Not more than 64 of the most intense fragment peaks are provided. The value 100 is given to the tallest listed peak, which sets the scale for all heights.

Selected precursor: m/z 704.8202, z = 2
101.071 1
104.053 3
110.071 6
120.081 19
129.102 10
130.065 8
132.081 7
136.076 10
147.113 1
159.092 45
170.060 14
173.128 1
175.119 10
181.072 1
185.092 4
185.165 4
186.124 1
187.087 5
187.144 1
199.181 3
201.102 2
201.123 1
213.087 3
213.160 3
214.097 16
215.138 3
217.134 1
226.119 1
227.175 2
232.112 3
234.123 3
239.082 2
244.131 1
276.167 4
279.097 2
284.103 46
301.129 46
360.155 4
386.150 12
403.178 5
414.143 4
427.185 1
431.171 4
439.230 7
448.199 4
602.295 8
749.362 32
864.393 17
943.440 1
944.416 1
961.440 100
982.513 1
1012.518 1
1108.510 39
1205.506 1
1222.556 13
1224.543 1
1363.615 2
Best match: WNFPDFYYTR 99%
Modified residues: none | Elemental formula: C70H85N15O17 | Precursor error: +0.8 ppm | Explained intensity: 75% | Bond coverage: 9 of 9 | From protein: Tartrate-resistant acid phosphatase type 5 (NEMVEDRAFT_v1g235218, A7SBE6) | Residues: 128-137 | Observed mass: 1407.626 Da
What each peak is:
- 961.440: y7
- 301.129: b2
- 284.103: b2-17
- 159.092: immonium W
- 1108.510: y8
- 749.362: y5
- 120.081: immonium F
- 864.393: y6
- 1222.556: y9
- 175.119: y1
- 136.076: immonium Y
- 602.295: y4
- 439.230: y3
- 448.199: b3
- 276.167: y2
- 431.171: b3-17
- 360.155: internal-FPD
- 185.092: internal-PD-28
- 213.087: internal-PD
- 944.416: y7-17
- 943.440: y7-18

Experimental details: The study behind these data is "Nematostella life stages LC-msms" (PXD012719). The analysed material came from Nematostella vectensis. Enzymatic digestion was performed using trypsin. Mass spectrometer: Q Exactive. Fragments with a clear isotope pattern were recalculated as singly charged ions.